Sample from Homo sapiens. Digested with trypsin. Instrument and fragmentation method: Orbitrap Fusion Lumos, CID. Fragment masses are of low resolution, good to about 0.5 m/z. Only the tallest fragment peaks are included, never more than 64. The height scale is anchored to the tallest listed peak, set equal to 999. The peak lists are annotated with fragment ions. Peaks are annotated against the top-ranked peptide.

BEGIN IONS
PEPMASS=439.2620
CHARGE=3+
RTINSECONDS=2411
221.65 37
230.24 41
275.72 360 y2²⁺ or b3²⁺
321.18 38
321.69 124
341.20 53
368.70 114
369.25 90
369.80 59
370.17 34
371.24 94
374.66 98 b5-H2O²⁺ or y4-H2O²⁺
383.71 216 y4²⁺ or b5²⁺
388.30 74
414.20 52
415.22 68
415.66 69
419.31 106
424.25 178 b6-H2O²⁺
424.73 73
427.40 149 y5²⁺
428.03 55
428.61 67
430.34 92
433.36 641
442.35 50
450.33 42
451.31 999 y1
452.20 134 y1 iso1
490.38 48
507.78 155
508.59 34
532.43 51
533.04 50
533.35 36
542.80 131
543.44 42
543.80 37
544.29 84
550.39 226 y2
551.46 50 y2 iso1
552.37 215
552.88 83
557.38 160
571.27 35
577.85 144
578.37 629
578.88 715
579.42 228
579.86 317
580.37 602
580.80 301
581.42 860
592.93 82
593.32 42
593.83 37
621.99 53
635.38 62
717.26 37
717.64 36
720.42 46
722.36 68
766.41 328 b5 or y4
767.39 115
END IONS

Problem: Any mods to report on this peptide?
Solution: Yes, list a TMTpro tag on the N-terminus and a TMTpro tag on K7.

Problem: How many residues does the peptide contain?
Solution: 7 residues.

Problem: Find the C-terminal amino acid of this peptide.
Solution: Lysine (K)

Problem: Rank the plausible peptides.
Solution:
1. [TMTpro]-ASSSEVK[TMTpro]	good